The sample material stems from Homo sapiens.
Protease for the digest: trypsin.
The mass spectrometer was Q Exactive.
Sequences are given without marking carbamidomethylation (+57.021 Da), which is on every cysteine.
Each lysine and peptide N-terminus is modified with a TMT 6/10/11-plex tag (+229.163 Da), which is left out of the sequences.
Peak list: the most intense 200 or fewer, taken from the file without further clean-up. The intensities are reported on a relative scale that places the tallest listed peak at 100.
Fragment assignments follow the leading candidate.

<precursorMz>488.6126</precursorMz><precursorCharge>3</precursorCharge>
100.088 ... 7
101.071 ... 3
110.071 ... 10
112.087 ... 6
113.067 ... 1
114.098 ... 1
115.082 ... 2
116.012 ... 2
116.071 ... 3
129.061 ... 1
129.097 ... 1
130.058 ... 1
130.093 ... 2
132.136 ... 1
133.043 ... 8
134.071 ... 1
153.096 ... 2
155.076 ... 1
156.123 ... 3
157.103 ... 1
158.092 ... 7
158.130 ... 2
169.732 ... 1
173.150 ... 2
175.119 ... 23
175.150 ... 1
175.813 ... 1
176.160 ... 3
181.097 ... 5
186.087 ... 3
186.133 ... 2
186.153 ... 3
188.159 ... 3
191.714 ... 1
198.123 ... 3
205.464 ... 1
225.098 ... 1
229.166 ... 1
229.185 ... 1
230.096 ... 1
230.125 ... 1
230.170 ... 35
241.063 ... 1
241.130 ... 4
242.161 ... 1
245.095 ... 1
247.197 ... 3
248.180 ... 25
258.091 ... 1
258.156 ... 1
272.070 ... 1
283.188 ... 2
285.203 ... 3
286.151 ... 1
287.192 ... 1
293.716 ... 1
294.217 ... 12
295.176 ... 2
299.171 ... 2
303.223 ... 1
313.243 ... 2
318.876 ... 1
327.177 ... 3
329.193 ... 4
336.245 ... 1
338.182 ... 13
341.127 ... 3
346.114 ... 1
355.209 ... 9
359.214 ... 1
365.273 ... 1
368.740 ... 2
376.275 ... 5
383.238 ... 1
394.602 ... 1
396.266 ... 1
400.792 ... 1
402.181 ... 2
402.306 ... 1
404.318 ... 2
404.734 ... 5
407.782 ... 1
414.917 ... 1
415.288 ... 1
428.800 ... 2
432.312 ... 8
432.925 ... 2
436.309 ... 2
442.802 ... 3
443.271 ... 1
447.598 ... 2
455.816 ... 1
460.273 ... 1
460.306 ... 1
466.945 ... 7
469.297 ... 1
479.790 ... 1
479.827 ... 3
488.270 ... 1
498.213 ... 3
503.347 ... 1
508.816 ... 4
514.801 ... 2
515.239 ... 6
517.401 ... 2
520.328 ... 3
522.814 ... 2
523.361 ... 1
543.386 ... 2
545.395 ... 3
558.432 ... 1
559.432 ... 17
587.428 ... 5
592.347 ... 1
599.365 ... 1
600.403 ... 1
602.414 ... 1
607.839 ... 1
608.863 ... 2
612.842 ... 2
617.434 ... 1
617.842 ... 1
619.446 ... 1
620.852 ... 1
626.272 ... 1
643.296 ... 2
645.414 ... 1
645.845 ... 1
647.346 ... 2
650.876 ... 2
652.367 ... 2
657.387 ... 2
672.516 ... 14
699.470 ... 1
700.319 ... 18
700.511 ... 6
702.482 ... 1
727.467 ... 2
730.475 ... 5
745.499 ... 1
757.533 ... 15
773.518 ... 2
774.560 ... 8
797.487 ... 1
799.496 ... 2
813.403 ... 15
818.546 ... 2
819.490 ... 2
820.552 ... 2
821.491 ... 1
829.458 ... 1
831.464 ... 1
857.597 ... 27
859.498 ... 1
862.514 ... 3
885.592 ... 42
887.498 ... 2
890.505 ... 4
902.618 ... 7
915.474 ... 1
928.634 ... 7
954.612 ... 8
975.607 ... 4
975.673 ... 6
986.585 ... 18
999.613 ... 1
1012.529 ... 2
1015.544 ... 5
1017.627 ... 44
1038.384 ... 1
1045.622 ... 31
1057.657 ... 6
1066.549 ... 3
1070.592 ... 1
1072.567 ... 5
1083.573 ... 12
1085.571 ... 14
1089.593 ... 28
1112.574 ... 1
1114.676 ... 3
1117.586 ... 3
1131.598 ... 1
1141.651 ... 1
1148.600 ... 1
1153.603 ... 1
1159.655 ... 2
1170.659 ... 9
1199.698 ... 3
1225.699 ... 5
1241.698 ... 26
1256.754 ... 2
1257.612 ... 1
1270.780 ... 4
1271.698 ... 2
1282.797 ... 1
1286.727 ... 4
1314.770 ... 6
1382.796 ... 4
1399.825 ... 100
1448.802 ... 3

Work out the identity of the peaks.
y1 at 175.12 | b1 at 587.43 | b1²⁺ at 294.22 | b2 at 700.51 | b3 at 757.53 | b4 at 885.59 | b5 at 1045.62 | y1-NH3 at 158.09 | y2-CH4SO at 258.16 | y3-CH4SO at 355.21 | y3-NH3 at 402.18 | y4-CH4SO at 515.24 | y5-CH4SO at 643.30 | y6-CH4SO at 700.32 | y7-CH4SO at 813.40 | b5-NH3²⁺ at 514.80 | b7-H2O at 1271.70 | a1 at 559.43 | a2 at 672.52 | a4 at 857.60 | a5 at 1017.63 | internal IGQ at 299.17 | imm. Q at 101.07 | imm. R-NH3 at 112.09 | imm. C(cam) at 133.04 | whole tag at 230.17

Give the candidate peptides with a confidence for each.
KIGQCPM[Oxidation]R
Certainty: 95%

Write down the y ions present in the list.
y1.

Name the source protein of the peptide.
Lambda-crystallin homolog (CRYL1, Q9Y2S2), residues 178 to 185.

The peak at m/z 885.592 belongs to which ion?
That peak, m/z 885.592, is b4: the first 4 residues (KIGQ), charge 1+.

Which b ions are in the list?
b1, b2, b3, b4 and b5.